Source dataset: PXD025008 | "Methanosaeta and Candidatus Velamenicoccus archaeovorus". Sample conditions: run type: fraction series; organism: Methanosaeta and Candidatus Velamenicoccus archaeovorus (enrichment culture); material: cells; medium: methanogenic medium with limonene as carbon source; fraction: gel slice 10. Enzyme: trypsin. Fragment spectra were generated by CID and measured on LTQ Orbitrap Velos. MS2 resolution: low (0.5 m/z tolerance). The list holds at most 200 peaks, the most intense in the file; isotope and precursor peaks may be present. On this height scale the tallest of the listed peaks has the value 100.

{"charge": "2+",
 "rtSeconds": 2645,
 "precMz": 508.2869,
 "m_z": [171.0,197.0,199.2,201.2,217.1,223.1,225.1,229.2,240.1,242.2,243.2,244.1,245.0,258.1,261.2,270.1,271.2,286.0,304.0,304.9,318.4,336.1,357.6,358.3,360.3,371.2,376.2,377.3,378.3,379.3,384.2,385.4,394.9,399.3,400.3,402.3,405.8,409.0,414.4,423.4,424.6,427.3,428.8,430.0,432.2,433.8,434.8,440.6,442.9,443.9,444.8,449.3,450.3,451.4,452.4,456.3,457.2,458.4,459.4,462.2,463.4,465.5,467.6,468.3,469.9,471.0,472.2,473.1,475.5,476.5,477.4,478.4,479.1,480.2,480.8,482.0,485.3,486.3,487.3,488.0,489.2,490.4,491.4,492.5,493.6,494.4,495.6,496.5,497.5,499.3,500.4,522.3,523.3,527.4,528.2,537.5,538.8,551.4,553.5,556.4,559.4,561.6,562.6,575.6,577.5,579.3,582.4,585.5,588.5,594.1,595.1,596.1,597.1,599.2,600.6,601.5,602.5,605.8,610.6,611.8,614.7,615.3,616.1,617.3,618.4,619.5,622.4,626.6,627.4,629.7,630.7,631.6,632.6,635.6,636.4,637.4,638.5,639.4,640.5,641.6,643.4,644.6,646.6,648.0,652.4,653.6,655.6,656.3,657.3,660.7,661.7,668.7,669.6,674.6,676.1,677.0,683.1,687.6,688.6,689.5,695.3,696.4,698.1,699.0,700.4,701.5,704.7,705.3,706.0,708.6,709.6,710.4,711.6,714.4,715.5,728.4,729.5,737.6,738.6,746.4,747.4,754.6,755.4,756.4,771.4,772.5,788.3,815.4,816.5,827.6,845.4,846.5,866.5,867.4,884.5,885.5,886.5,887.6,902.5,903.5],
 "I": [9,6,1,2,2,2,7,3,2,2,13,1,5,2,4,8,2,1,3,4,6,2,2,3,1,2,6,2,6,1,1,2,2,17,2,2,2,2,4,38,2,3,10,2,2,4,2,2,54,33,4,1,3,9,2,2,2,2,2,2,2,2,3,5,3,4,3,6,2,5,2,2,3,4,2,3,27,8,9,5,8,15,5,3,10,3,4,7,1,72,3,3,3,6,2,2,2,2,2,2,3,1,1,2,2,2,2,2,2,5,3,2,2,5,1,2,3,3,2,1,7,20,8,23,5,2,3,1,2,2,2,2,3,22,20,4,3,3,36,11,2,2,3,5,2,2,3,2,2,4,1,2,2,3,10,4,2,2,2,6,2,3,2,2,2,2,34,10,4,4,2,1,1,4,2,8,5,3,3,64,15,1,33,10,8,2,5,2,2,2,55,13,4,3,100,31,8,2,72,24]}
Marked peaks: 171.0 = b2 | 243.2 = y2-H2O | 261.2 = y2 | 270.1 = b3 | 376.2 = y3 | 377.3 = y3 13C | 399.3 = b4 | 400.3 = b4 13C | 423.4 = y7++ | 442.9 = b8++ or y8-H2O++ | 489.2 = y4 | 499.3 = parent-H2O++ | 527.4 = b5 | 528.2 = b5 13C | 617.3 = y5 | 618.4 = y5 13C | 622.4 = b6-H2O | 640.5 = b6 | 641.6 = b6 13C | 728.4 = y6-H2O | 729.5 = y6-H2O 13C | 746.4 = y6 | 747.4 = y6 13C | 755.4 = b7 | 756.4 = b7 13C | 845.4 = y7 | 846.5 = y7 13C | 866.5 = b8-H2O | 884.5 = b8 | 885.5 = b8 13C | 902.5 = y8 | 903.5 = y8 13C
Candidate: IGVEKLDEI
ID confidence: 99%
Other contenders: none
Modified residues: none; Theoretical neutral mass: 1014.5597 Da; Cleavages seen: 8 of 8; Residues the ladder does not order: none